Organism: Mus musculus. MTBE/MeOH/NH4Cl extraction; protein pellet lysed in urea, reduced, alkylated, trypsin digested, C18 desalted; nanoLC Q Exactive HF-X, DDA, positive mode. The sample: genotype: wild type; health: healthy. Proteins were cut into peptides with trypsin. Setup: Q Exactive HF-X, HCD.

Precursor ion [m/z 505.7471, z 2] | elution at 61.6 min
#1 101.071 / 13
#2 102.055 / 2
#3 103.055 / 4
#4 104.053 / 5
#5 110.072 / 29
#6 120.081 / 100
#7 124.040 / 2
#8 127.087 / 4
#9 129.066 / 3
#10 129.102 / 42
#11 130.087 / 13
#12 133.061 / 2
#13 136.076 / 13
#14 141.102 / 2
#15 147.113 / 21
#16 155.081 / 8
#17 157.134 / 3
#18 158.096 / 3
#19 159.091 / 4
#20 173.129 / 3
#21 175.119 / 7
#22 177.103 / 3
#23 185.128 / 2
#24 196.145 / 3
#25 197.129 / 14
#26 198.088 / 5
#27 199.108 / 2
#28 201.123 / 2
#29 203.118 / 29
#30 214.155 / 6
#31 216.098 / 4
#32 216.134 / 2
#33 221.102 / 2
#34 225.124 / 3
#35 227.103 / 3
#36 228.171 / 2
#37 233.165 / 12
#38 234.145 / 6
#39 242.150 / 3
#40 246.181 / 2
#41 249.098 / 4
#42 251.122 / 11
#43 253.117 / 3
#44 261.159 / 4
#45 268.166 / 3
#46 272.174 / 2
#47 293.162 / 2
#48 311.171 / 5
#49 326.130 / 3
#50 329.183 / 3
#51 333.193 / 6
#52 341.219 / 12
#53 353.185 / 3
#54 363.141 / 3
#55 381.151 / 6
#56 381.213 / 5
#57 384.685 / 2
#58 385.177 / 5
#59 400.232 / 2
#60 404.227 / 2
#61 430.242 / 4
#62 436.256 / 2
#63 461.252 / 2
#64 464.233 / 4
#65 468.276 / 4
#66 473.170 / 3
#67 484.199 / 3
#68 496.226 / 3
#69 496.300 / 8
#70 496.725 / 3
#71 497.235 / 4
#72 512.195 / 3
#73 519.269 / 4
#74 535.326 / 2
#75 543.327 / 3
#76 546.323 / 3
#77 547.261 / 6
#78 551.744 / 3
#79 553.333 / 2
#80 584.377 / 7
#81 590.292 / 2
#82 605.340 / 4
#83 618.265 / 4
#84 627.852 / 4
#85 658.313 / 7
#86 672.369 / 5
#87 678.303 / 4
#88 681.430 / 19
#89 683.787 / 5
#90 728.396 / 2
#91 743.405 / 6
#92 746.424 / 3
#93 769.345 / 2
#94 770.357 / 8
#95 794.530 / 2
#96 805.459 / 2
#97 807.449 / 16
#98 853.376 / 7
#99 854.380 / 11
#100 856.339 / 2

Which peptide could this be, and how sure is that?
* [-17.0265]-QLQGHMWK 0.99

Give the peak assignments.
- 129.102: y1-H2O+
- 110.072: Imm-H
- 147.113: y1+
- 197.129: a2+
- 130.087: y1-NH3+
- 101.071: Imm-Q
- 658.313: y5+
- 547.261: b5+
- 333.193: y2+
- 104.053: Imm-M
- 385.177: y6-NH3++
- 159.091: Imm-W
- 519.269: a5+
- 497.235: p-NH3++
- 464.233: y3+
- 678.303: b6+
- 225.124: b2+
- 353.185: b3+
- 769.345: y6-NH3+
Further peaks fit a co-eluting peptide: GPLAELPSAR, charge 2, m/z 505.79; its peaks: b2+ 155.081, y1+ 175.119, b3+ 268.166, y4+ 430.242, y5+ 543.327, y6+ 672.369, y7+ 743.405